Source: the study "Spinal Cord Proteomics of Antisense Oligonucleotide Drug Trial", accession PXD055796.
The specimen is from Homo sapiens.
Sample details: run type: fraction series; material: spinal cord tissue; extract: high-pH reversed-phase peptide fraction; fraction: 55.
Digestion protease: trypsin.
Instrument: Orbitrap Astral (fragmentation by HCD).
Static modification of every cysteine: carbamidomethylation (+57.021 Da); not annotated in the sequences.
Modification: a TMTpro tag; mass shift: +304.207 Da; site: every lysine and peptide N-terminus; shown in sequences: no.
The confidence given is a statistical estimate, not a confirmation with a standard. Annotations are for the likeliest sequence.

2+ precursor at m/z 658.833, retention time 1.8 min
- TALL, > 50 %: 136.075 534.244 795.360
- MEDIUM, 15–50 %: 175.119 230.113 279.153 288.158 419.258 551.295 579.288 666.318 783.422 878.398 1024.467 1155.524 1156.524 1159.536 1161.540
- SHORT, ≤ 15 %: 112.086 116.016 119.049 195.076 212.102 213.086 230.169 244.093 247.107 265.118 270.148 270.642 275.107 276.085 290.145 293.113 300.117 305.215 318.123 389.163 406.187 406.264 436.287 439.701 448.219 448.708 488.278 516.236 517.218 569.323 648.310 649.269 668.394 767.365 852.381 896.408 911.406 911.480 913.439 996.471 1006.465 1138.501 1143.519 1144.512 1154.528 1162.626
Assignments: 175.119 y(1), 406.187 y(3), 534.244 y(4), 649.269 y(5), 911.406 y(7), 406.264 b(1), 569.323 b(2), 668.394 b(3), 783.422 b(4), 911.480 b(5), 318.123 y(2)-17, 389.163 y(3)-17, 516.236 y(4)-18, 517.218 y(4)-17, 112.086 immonium R-17, 136.075 immonium Y, 305.215 cleaved tag
Interpretation: TYVDQACR
Probability: 0.99
Other possibilities: -
Mods: only the fixed ones | Chemical formula: C49[13C]7H90N14[15N]2O18S | Theoretical neutral mass: 1315.6515 Da | Explained intensity: 33% | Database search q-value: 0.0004